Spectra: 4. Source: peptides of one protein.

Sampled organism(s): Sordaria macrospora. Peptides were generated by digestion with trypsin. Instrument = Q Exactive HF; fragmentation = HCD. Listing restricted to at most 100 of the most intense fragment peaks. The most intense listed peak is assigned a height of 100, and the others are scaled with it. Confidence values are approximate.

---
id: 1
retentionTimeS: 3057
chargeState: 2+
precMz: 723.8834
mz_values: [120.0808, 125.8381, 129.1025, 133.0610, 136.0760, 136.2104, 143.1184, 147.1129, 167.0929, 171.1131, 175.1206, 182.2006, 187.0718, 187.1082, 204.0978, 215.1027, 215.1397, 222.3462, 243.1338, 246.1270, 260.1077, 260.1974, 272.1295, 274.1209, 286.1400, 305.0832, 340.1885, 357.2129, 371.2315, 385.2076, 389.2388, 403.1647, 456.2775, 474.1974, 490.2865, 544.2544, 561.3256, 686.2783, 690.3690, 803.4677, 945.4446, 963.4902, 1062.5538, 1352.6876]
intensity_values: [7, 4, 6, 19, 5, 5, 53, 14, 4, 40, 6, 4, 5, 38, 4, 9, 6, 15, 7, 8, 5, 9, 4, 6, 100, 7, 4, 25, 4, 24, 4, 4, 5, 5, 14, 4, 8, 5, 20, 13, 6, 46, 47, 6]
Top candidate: GLDVVC[+57.0215]IEATEIK [firm]
Assignments: 129.1025 is y1-H2O, 143.1184 is a2, 147.1129 is y1, 171.1131 is b2, 187.1082 is internal DV-CO, 215.1027 is internal DV, 215.1397 is internal IE-CO, 243.1338 is internal IE, 246.1270 is internal C[+57.0215]I-CO, 260.1077 is internal VC[+57.0215], 260.1974 is y2, 274.1209 is internal C[+57.0215]I, 286.1400 is b3, 357.2129 is a4, 371.2315 is y3-H2O, 385.2076 is b4, 389.2388 is y3, 403.1647 is internal C[+57.0215]IE, 490.2865 is y4, 561.3256 is y5, 690.3690 is y6, 963.4902 is y8, 1062.5538 is y9

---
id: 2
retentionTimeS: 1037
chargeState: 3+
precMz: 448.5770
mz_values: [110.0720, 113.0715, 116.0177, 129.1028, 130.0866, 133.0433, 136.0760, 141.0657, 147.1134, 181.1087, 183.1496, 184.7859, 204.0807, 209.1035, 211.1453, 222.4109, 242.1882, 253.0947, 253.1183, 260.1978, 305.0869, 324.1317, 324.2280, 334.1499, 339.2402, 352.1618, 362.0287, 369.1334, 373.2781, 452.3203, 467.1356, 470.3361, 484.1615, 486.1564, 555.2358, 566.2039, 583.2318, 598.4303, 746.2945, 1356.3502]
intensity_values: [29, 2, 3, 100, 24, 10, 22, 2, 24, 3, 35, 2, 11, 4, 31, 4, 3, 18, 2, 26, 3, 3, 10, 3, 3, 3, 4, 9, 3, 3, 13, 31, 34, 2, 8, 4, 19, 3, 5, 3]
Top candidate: C[+57.0215]AHDVYKPILK [firm]
Assignments: 110.0720 is imm. H, 129.1028 is y1-H2O, 130.0866 is y1-NH3, 133.0433 is a1, 136.0760 is imm. Y, 147.1134 is y1, 181.1087 is internal AH-CO, 183.1496 is internal PI-CO, 204.0807 is a2, 209.1035 is internal AH, 211.1453 is internal PI, 242.1882 is y2-H2O, 253.0947 is internal HD, 260.1978 is y2, 324.1317 is internal AHD, 324.2280 is internal PIL, 339.2402 is internal KPI, 352.1618 is internal HDV, 369.1334 is b3, 373.2781 is y3, 470.3361 is y4, 484.1615 is b4, 555.2358 is a5, 583.2318 is b5, 598.4303 is y5, 746.2945 is b6

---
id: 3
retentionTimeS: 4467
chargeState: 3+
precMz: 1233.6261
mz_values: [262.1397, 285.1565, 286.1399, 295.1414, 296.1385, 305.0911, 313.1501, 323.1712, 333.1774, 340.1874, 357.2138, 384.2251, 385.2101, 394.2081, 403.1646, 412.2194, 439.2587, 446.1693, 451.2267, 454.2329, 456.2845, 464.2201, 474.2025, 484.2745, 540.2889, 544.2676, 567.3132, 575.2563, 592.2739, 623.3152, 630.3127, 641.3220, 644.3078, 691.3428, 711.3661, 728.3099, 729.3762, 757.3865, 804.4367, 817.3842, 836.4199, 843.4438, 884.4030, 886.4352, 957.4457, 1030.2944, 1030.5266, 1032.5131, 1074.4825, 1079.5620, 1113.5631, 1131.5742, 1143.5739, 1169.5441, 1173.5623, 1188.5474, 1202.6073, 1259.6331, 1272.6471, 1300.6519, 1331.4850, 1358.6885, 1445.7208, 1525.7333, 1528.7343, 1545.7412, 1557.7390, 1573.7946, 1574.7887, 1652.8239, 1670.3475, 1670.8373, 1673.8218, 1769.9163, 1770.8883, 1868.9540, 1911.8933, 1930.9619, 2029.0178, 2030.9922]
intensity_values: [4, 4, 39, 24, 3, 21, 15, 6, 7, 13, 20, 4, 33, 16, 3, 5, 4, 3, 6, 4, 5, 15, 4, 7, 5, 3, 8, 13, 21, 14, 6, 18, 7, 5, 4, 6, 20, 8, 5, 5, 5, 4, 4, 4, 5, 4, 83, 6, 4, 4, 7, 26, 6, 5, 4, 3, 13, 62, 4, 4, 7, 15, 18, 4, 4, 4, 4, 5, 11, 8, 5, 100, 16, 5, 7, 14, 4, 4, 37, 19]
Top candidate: GLDVVC[+57.0215]IEATEIKEDGSIVPGASVGATPELVQMADK [firm]
Assignments: 262.1397 is y2, 286.1399 is b3, 313.1501 is internal PGAS, 333.1774 is y3, 340.1874 is internal PEL, 357.2138 is a4, 385.2101 is b4, 394.2081 is y7-NH3²⁺, 403.1646 is internal C[+57.0215]IE, 412.2194 is internal PGASV, 439.2587 is internal PELV, 446.1693 is internal QMAD, 456.2845 is a5, 464.2201 is y4, 474.2025 is internal DVVC[+57.0215], 484.2745 is b5, 567.3132 is internal PELVQ, 575.2563 is y5-NH3, 592.2739 is y5, 630.3127 is y12²⁺, 644.3078 is b6, 691.3428 is y6, 757.3865 is b7, 804.4367 is y7, 886.4352 is b8, 1030.5266 is y9, 1113.5631 is y10-H2O, 1131.5742 is y10, 1169.5441 is b11-H2O, 1202.6073 is y11, 1259.6331 is y12, 1272.6471 is a12, 1300.6519 is b12, 1358.6885 is y13, 1445.7208 is y14, 1573.7946 is y16, 1652.8239 is y17-H2O, 1670.8373 is y17, 1769.9163 is y18, 2029.0178 is b19

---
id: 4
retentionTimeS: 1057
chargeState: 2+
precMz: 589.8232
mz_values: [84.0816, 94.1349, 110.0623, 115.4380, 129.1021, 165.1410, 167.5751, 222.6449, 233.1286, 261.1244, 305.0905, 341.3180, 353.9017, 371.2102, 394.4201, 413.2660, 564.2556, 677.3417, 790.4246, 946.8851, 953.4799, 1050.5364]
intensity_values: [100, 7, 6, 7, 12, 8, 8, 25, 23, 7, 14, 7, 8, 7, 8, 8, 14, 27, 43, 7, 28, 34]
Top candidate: KPYLITQC[+57.0215]R [firm]
Assignments: 84.0816 is imm. K-NH3, 371.2102 is b3-H2O, 564.2556 is y4, 677.3417 is y5, 790.4246 is y6, 953.4799 is y7, 1050.5364 is y8

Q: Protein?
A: Acetyl-CoA hydrolase (SMACR_09176, A0A8S8ZFY2).

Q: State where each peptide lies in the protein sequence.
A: GLDVVCIEATEIK (143-155), GLDVVCIEATEIKEDGSIVPGASVGATPELVQMADK (143-178), KPYLITQCR (206-214), CAHDVYKPILK (473-483).

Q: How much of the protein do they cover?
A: They cover 11% of the protein, 56 of its 526 residues.